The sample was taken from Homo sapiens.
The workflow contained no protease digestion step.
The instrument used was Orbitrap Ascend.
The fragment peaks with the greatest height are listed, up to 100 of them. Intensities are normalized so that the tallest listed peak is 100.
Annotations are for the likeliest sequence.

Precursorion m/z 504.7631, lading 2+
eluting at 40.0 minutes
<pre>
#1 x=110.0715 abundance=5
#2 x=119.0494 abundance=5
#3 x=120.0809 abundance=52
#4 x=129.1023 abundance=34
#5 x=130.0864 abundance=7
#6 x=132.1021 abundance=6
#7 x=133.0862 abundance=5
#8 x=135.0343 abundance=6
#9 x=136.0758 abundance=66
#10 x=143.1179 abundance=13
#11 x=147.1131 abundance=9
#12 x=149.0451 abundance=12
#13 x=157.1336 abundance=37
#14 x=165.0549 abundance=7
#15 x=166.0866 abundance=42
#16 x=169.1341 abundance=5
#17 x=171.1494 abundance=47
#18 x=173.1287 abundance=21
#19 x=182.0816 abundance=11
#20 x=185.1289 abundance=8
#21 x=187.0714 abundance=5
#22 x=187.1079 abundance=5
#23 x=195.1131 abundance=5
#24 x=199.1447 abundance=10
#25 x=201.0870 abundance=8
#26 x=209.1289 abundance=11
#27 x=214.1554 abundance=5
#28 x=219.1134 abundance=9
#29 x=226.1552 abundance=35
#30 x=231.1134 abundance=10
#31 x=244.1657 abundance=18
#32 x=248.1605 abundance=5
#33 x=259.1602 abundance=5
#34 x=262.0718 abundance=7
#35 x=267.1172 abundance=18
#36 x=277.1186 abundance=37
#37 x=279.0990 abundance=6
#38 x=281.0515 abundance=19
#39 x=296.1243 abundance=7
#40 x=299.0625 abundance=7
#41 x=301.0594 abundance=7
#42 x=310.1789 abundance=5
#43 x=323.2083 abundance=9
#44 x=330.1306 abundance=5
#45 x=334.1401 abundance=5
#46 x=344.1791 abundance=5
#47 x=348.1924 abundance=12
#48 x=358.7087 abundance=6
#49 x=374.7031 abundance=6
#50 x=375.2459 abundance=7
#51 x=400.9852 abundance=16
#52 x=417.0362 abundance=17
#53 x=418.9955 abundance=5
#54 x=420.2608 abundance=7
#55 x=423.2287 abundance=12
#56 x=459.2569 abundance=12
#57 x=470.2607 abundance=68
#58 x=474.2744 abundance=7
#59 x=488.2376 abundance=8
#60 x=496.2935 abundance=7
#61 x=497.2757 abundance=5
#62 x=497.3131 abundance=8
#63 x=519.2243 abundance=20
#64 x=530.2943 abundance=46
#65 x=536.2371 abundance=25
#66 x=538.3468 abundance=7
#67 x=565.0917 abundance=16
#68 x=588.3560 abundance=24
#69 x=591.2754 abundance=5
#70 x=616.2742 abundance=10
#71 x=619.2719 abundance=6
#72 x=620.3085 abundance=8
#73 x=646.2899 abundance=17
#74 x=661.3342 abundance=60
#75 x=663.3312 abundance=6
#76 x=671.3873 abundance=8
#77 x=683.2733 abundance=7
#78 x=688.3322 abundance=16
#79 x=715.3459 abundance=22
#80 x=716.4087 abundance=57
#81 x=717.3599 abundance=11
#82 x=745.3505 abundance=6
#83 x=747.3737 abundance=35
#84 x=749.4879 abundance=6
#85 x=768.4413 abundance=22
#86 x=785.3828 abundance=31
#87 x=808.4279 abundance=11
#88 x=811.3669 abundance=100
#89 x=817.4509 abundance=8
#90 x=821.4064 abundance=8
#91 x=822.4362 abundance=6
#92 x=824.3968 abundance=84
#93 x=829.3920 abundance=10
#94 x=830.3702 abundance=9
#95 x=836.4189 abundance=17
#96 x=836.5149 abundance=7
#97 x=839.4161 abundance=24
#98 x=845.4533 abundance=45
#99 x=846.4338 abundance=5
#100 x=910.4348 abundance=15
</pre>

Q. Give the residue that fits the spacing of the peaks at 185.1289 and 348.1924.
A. The spacing of 163.0635 matches tyrosine (Y), whose residue mass is 163.0633.

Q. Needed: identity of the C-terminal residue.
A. Lysine [K].

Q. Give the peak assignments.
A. 129.1023 y1-H2O, 130.0864 y1-NH3, 136.0758 Imm-Y, 147.1131 y1, 157.1336 a2, 185.1289 b2, 226.1552 y2-H2O, 244.1657 y2, 348.1924 b3, 459.2569 y4, 530.2943 y5, 661.3342 y6, 824.3968 y7

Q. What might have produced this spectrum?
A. ALYMASQPK - firm, 99%

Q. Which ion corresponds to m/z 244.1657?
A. m/z 244.1657, ion y2, the last 2 residues (PK), charge 1+.

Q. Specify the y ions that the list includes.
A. y1, y2, y4, y5, y6 and y7.

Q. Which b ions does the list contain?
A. b2 and b3.

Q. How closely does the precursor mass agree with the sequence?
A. +0.6 ppm, based on a calculated m/z of 504.7628.